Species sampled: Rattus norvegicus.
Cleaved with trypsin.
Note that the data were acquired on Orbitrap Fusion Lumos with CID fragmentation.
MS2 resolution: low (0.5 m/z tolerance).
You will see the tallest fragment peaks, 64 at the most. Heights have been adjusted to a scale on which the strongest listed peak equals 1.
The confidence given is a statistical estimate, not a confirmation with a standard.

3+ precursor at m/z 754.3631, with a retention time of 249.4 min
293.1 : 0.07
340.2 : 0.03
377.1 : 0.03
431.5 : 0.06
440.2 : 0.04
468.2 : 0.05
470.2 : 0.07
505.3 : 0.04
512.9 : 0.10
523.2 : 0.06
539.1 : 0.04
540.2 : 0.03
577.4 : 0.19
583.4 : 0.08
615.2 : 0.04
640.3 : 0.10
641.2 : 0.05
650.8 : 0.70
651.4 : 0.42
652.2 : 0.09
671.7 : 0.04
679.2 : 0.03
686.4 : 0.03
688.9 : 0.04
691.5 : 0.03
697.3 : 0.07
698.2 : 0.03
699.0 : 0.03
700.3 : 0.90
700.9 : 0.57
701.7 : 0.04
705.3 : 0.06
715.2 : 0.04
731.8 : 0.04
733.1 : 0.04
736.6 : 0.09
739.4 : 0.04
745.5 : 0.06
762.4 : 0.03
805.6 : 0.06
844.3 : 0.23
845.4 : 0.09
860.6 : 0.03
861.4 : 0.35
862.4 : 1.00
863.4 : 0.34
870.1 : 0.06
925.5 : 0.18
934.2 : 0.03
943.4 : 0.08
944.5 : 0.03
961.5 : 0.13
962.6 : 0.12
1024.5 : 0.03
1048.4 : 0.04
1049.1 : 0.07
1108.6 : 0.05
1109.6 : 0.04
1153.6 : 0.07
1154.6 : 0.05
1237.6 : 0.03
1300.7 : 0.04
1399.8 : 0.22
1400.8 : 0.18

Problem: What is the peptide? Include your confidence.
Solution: (tmt)-FC(cam)PAGVYEFVPLEQGDGF
Posterior probability: 99%
Alternatives: -

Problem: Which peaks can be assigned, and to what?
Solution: 505.3 -> y5-H2O, 512.9 -> b7(2+), 523.2 -> y5, 577.4 -> b8(2+), 650.8 -> b9(2+), 652.2 -> y6, 700.3 -> b10(2+), 705.3 -> b4, 762.4 -> b5, 844.3 -> y8-H2O, 861.4 -> b6, 862.4 -> y8, 863.4 -> y8 iso1, 870.1 -> b13(2+), 943.4 -> y9-H2O, 961.5 -> y9, 1024.5 -> b7, 1108.6 -> y10, 1109.6 -> y10 iso1, 1153.6 -> b8, 1154.6 -> b8 iso1, 1237.6 -> y11, 1300.7 -> b9, 1399.8 -> b10, 1400.8 -> b10 iso1

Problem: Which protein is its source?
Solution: Electron transfer flavoprotein-ubiquinone oxidoreductase, mitochondrial (Etfdh, Q6UPE1), residues 559 to 576.